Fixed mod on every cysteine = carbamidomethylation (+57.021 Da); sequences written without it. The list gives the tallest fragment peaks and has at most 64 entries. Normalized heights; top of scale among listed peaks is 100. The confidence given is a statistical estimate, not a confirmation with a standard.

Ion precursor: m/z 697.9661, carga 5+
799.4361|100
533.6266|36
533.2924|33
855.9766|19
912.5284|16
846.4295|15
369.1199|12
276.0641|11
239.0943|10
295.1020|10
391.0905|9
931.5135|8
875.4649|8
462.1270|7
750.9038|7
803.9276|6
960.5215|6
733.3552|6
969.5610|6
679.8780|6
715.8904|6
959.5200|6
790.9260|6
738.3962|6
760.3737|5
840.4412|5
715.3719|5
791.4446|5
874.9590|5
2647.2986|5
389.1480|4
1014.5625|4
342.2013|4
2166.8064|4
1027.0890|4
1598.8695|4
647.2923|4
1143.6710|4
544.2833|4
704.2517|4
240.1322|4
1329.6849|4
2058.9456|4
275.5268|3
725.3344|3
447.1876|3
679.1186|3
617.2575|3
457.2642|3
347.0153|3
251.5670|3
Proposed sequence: AKPYEGSILEADCDILIPAASEKQLTKSNAPR [90%]
Chemical formula: C151H249N41O51S | Explained intensity: 67% | Backbone bonds with an ion: 10 of 31 | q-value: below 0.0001 | Protein match: Glutamate dehydrogenase 1, mitochondrial (GLUD1, P00367) | Protein positions: 364-395 | Protein's organism: Homo sapiens | Measured neutral mass: 3484.794 Da | Order not fixed by the main ion series: A1-S7, E10-I15, S21-K23, Q24-K27, S28-R32
Explained peaks:
799.4361|100 y15++
533.6266|36 y15+++ iso1
533.2924|33 y15+++
855.9766|19 y16++
912.5284|16 y17++
846.4295|15 b8+
369.1199|12 unknown
276.0641|11 int(DC)
239.0943|10 unknown
295.1020|10 unknown
391.0905|9 int(DCD)
931.5135|8 unknown
875.4649|8 unknown
462.1270|7 int(ADCD)
750.9038|7 y14++
803.9276|6 unknown
960.5215|6 b9+ iso1
733.3552|6 b7+
969.5610|6 unknown
679.8780|6 y12++
715.8904|6 unknown
959.5200|6 b9+
790.9260|6 y15-NH3++
738.3962|6 unknown
760.3737|5 unknown
840.4412|5 unknown
715.3719|5 unknown
791.4446|5 unknown
874.9590|5 unknown
2647.2986|5 unknown
389.1480|4 int(CDI)
1014.5625|4 y9+
342.2013|4 int(DIL)
2166.8064|4 unknown
1027.0890|4 unknown
1598.8695|4 unknown
647.2923|4 unknown
1143.6710|4 unknown
544.2833|4 y5+
704.2517|4 unknown
240.1322|4 int(PAA)
1329.6849|4 unknown
2058.9456|4 unknown
275.5268|3 unknown
725.3344|3 unknown
447.1876|3 int(PYEG)
679.1186|3 unknown
617.2575|3 unknown
457.2642|3 unknown
347.0153|3 unknown
251.5670|3 unknown

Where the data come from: Species listed for the study: Homo sapiens and Mus musculus. Protease used: trypsin. Recorded on Q Exactive.